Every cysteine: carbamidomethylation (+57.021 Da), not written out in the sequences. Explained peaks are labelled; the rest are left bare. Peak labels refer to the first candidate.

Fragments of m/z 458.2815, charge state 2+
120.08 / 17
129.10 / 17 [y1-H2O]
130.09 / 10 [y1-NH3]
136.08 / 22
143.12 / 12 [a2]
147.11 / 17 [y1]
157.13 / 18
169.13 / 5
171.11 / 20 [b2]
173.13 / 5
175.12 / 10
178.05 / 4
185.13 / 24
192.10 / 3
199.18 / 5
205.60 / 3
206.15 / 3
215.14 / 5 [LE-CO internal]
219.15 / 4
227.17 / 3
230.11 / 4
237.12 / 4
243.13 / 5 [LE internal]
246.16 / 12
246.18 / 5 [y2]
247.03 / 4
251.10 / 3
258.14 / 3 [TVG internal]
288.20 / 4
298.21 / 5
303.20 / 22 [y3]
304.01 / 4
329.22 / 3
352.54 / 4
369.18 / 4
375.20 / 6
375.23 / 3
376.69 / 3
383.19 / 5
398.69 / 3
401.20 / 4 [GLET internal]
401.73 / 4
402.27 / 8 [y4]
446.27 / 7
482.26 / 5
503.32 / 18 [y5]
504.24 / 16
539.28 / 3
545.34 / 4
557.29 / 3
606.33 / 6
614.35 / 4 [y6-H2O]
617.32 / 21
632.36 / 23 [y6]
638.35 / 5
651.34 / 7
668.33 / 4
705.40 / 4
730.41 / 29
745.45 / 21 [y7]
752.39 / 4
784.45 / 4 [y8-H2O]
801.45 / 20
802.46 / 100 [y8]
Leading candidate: IGLETVGVK
Reliability: high, 99%
Molecular formula: C41H74N10O13; Mass error: +5.2 ppm; Explained intensity: 47%; Bond coverage: 8 of 8; From protein: Thioredoxin reductase 1, cytoplasmic (TXNRD1, Q16881); Protein positions: 450-458; Species: Homo sapiens; Measured neutral mass: 914.548 Da; Stretches of unproven order: none

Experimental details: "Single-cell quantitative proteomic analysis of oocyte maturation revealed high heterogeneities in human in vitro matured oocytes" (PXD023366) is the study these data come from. The sample was obtained from Homo sapiens. Single-cell label-free proteomics compared human oocytes at the germinal vesicle (immature) stage with metaphase II oocytes matured in vitro or in vivo, to describe protein changes during maturation and heterogeneity of in vitro matured oocytes. Several oocytes were often taken from the same donor. Experimental condition: material: oocyte (single cell); time: metaphase II; treatment: in vitro maturation. The digesting enzyme was trypsin. Tandem mass spectra were obtained on Q Exactive HF by means of HCD fragmentation.